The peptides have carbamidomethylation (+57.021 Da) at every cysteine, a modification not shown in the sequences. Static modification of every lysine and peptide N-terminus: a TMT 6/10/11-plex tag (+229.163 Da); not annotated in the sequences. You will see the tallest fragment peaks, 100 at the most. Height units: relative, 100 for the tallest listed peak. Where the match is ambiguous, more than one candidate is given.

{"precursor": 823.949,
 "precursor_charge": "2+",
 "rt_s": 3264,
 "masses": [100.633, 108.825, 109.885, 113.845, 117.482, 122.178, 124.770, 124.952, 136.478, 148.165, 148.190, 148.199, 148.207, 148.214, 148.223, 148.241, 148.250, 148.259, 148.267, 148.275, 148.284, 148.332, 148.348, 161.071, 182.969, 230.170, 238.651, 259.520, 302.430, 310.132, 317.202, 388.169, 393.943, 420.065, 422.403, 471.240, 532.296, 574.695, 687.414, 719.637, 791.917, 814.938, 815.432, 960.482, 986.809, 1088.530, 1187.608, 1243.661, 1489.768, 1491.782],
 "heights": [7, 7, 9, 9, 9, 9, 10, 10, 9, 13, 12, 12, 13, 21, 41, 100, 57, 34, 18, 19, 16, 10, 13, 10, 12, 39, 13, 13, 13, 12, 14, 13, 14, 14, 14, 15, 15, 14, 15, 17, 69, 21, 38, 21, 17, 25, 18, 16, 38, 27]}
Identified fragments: 687.414 (y6), 1243.661 (y11), 317.202 (b1), 532.296 (b3), 960.482 (b7), 1187.608 (b9), 814.938 (precursor-H2O^2+), 815.432 (precursor-NH3^2+), 230.170 (whole tag)
Suggested sequence: SSQGLEEQVAITR [0.99]
Calculated mass: 1645.8838 Da; From protein: oxoglutarate dehydrogenase (succinyl-transferring) (OGDHL, A0ABI7WQU9); Protein positions: 899-911; Taxon: Felis catus

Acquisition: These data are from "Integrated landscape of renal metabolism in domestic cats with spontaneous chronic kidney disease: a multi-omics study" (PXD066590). In terms of species, the sample is from Felis catus. Sample conditions: material: kidney cortex. The proteins had been digested by trypsin. What were the spectra measured on? Orbitrap Fusion Lumos.